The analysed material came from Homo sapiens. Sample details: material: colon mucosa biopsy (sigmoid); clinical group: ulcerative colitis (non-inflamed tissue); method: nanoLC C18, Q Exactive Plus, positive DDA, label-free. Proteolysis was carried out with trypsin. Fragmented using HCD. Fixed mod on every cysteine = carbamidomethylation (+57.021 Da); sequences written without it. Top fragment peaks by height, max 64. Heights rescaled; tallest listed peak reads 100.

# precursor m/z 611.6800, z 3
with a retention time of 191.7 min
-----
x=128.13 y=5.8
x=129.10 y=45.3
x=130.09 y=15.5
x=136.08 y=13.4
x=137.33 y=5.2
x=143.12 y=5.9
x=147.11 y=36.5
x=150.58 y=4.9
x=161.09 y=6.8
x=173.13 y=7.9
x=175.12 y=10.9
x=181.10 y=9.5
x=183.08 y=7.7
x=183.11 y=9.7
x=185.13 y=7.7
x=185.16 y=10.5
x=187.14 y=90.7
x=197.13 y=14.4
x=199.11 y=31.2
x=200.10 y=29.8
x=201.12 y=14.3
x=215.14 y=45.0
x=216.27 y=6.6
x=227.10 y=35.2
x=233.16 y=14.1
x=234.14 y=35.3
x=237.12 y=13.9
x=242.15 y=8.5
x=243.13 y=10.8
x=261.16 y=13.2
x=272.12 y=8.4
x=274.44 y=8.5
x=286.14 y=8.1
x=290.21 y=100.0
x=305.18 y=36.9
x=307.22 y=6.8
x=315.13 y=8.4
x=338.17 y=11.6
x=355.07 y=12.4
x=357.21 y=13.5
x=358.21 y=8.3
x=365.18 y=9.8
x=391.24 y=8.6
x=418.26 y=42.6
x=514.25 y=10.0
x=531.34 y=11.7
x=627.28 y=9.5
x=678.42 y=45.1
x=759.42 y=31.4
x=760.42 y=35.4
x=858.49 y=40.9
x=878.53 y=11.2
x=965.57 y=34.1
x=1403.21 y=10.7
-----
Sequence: TLAQLNPESSLFIIASK at M+1, very likely
Modified residues: none; Organism: Homo sapiens; Measured neutral mass: 1832.018 Da (M+1 peak); Residues the ladder does not order: T1-L2, A3-E8, S10-L11
Peak identities: 129.10 y1-H2O, 130.09 y1-NH3, 147.11 y1, 187.14 a2, 197.13 b2-H2O, 201.12 y4-NH3++, 215.14 b2, 234.14 y2, 305.18 y3, 418.26 y4, 514.25 PESSL internal, 531.34 y5, 678.42 y6, 878.53 y8, 965.57 y9